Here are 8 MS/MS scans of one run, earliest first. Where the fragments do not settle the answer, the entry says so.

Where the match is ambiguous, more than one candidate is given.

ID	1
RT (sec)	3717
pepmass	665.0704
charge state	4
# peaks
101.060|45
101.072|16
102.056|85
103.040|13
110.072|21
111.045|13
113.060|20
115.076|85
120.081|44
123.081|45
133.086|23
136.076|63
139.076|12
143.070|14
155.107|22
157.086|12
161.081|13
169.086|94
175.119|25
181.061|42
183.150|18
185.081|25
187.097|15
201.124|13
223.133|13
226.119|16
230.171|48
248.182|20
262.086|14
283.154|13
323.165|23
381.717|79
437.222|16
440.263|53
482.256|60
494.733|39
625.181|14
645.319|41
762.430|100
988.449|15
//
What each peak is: 762.430 y7 | 102.056 Imm-E | 381.717 y7++ | 136.076 Imm-Y | 482.256 b2 | 440.263 y4 | 230.171 cleaved tag | 645.319 b3 | 494.733 b6++ | 175.119 y1 | 323.165 b3++ | 110.072 Imm-H | 101.072 Imm-Q | 437.222 b5++ | 988.449 b6
First choice: [+229.1629]-HDYVEDSSEGGLS[+79.9663]PLPPQPPAR [65%]; else [+229.1629]-HDYVEDSS[+79.9663]EGGLSPLPPQPPAR [15%]; else [+229.1629]-HDYVEDS[+79.9663]SEGGLSPLPPQPPAR [10%]
Source protein: Protein bassoon (Bsn, O88737)

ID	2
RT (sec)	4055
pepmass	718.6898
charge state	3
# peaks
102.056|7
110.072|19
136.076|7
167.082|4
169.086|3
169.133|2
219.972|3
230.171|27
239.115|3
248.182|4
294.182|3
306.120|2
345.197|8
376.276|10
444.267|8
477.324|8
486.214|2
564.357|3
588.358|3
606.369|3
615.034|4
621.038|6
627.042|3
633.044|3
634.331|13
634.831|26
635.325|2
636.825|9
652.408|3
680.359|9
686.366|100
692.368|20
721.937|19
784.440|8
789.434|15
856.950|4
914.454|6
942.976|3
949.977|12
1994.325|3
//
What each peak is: 230.171 cleaved tag | 789.434 b5-H3PO4 | 634.331 y9++ | 376.276 y1 | 636.825 b9-H3PO4++ | 477.324 y2 | 784.440 y5 | 444.267 b2 | 345.197 b1 | 136.076 Imm-Y | 564.357 y3
First choice: [+229.1629]-DVYLS[+79.9663]PRDDGYSTK[+229.1629] [99%]
Calculated mass: 2153.0448 Da; Matched intensity: 29%; Order taken from the database: Y3-S5, P6-D9, G10-Y11

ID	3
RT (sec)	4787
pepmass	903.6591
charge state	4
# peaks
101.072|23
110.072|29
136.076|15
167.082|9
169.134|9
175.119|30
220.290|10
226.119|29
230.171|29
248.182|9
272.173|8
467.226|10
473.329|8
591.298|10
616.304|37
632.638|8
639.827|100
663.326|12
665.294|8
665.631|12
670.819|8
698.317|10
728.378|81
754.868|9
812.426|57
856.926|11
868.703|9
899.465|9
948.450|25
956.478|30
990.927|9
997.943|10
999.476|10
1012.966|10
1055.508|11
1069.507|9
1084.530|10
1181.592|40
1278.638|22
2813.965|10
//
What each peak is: 639.827 y12++ | 728.378 b5-H3PO4 | 812.426 y7 | 1181.592 y11 | 616.304 y5 | 175.119 y1 | 956.478 y9 | 110.072 Imm-H | 226.119 internal-PQ | 230.171 cleaved tag | 101.072 Imm-Q | 1278.638 y12 | 663.326 b10-H3PO4++ | 591.298 y11++ | 1084.530 y10 | 467.226 internal-PPQGS | 899.465 y8
First choice: [+229.1629]-TGEQT[+79.9663]PPHEHIC[+57.0215]LS[+79.9663]DELPPQGSPVPTQDR [75%]; else [+229.1629]-T[+79.9663]GEQTPPHEHIC[+57.0215]LS[+79.9663]DELPPQGSPVPTQDR [10%]
Source protein: C-Jun-amino-terminal kinase-interacting protein 1 (Mapk8ip1, Q9WVI9)

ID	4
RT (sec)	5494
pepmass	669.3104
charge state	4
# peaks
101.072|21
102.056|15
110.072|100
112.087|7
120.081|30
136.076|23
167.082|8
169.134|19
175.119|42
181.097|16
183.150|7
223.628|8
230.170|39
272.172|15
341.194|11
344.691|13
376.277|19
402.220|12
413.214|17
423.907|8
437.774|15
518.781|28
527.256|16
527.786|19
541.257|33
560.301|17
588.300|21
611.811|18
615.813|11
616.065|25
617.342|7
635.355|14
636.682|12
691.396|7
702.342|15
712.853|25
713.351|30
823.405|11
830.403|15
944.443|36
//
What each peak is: 110.072 Imm-H | 175.119 y1 | 230.170 cleaved tag | 944.443 b6 | 541.257 b7++ | 713.351 b10-H3PO4++ M+1 | 120.081 Imm-F | 712.853 b10-H3PO4++ | 101.072 Imm-Q | 588.300 b3 | 527.786 y9-H3PO4++ | 560.301 a3 | 830.403 b5 | 102.056 Imm-E | 702.342 b4 | 344.691 y5++ | 402.220 b2 | 223.628 y3++ | 112.087 Imm-R-NH3
First choice: [+229.1629]-DGWNQNHFIT[+79.9663]PVS[+79.9663]TLERDR [55%]; else [+229.1629]-DGWNQNHFIT[+79.9663]PVST[+79.9663]LERDR [45%]
Source protein: Plakophilin-4 (Pkp4, Q68FH0)

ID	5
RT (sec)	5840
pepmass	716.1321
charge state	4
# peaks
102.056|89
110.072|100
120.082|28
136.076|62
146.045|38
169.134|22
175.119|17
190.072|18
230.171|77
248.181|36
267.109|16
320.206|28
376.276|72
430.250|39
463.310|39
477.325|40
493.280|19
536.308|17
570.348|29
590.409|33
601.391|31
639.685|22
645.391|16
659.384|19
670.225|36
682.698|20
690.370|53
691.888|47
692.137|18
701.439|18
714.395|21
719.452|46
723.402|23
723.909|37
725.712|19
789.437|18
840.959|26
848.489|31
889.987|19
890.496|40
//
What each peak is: 110.072 Imm-H | 102.056 Imm-E | 230.171 cleaved tag | 376.276 y1 | 136.076 Imm-Y | 690.370 b4 | 719.452 y4 | 890.496 b12-H3PO4++ M+1 | 477.325 y2 | 430.250 b2 | 590.409 y3 | 848.489 y5 | 889.987 b12-H3PO4++ | 493.280 y6++ | 701.439 y4-H2O | 789.437 b5
First choice: [+229.1629]-AEPYVAS[+79.9663]EYK[+229.1629]TVHEELTK[+229.1629] [55%]; else [+229.1629]-AEPYVASEYK[+229.1629]T[+79.9663]VHEELTK[+229.1629] [25%]; else [+229.1629]-AEPYVASEY[+79.9663]K[+229.1629]TVHEELTK[+229.1629] [15%]
Source protein: Dedicator of cytokinesis protein 9 (Dock9, Q8BIK4)

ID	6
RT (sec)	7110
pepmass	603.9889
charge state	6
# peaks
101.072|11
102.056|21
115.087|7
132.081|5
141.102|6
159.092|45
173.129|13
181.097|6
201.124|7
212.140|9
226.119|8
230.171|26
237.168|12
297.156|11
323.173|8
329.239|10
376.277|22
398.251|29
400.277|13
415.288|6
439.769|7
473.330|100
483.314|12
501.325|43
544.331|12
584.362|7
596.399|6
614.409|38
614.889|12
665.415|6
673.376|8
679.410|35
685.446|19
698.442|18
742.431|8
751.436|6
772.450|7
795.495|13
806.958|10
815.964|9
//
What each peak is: 473.330 y2 | 159.092 Imm-W | 501.325 b3 | 614.409 b4 | 679.410 b9++ | 398.251 y5++ | 230.171 cleaved tag | 376.277 y1 | 102.056 Imm-E | 685.446 b5 | 698.442 y4 | 173.129 internal-SL-CO | 795.495 y5 | 400.277 b2 | 483.314 b3-H2O | 544.331 internal-EGK[+229.1629] | 614.889 b8++ | 237.168 y2++ | 101.072 Imm-Q | 297.156 internal-PAQ | 329.239 b1 | 806.958 b11-H2O++ | 815.964 b11++ | 323.173 internal-PPQ | 226.119 internal-PQ | 673.376 internal-EGK[+229.1629]E | 201.124 internal-SL | 772.450 b10++ | 439.769 y6-H3PO4++ | 584.362 y3-NH3 | 415.288 internal-GK[+229.1629] | 596.399 b4-H2O
First choice: [+229.1629]-VATLAEGK[+229.1629]EWSLESSPAQNWT[+79.9663]PPQPK[+229.1629] [70%]; else [+229.1629]-VATLAEGK[+229.1629]EWSLESS[+79.9663]PAQNWTPPQPK[+229.1629] [20%]
Source protein: ADP-ribosylation factor GTPase-activating protein 1 (Arfgap1, Q9EPJ9)

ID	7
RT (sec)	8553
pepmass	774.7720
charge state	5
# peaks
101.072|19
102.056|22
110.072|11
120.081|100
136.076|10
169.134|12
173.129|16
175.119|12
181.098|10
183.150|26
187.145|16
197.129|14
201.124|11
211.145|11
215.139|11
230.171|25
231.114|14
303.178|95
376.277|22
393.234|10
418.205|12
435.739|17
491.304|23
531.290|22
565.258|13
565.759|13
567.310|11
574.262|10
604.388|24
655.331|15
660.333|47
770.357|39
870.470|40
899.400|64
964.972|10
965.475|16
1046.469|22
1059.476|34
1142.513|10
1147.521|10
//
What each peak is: 120.081 Imm-F | 303.178 y2 | 899.400 b5 | 660.333 y5 | 870.470 y7 | 770.357 b4 | 183.150 internal-PL-CO | 230.171 cleaved tag | 531.290 y4 | 102.056 Imm-E | 1046.469 b6 | 101.072 Imm-Q | 435.739 y7++ | 173.129 internal-SI-CO | 187.145 internal-IT-CO | 965.475 y16++ M+1 | 655.331 b3 | 197.129 internal-IT-H2O | 418.205 y3 | 175.119 y1 | 211.145 internal-PL | 215.139 internal-IT | 201.124 internal-SI | 1147.521 b7 | 964.972 y16++ | 136.076 Imm-Y | 393.234 b1
First choice: [+229.1629]-YFDDEFTAQSITIT[+79.9663]PPDRYDSLDPLELDQR [50%]; else [+229.1629]-YFDDEFTAQS[+79.9663]ITITPPDRYDSLDPLELDQR [25%]; else [+229.1629]-YFDDEFTAQSIT[+79.9663]ITPPDRYDSLDPLELDQR [10%]
Source protein: RAC-beta serine/threonine-protein kinase (Akt2, Q60823)

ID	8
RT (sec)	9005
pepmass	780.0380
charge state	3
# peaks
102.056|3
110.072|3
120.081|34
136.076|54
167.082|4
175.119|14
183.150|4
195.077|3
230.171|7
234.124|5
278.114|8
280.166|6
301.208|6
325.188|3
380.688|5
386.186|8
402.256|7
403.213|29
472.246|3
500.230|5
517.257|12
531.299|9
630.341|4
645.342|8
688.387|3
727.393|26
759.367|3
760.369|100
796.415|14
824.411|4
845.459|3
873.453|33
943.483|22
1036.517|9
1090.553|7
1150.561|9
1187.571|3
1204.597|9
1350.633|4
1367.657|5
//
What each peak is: 760.369 b5 | 136.076 Imm-Y | 120.081 Imm-F | 873.453 b6 | 403.213 y3 | 727.393 y6 | 943.483 y8-H3PO4 | 175.119 y1 | 796.415 y7-H3PO4 | 517.257 y4 | 1150.561 b8 | 531.299 b3 | 1204.597 y10-H3PO4 | 1036.517 b7 | 645.342 b4 | 386.186 y3-NH3 | 278.114 internal-YN | 1090.553 y9-H3PO4 | 230.171 cleaved tag | 402.256 b2 | 301.208 b1 | 500.230 y4-NH3 | 1367.657 y11-H3PO4 | 630.341 y5 | 325.188 internal-PLN | 102.056 Imm-E | 845.459 a6 | 472.246 y8-H3PO4++
First choice: [+229.1629]-ATENDIYNFFS[+79.9663]PLNPMR [99%]
Calculated mass: 2337.0704 Da; Matched intensity: 91%; Source protein: Heterogeneous nuclear ribonucleoprotein H2 (Hnrnph2, P70333); Order taken from the database: F9-S11, P15-M16

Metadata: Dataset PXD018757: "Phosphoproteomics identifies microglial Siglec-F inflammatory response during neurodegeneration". The material is from Mus musculus. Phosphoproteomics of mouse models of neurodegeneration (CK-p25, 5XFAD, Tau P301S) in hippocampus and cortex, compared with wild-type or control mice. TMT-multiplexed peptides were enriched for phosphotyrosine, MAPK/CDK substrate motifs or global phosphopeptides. The sample: method: TMT labelled, phosphopeptide enrichment, LC-MS/MS. Proteins were proteolysed with trypsin. Fragment ions were generated by HCD.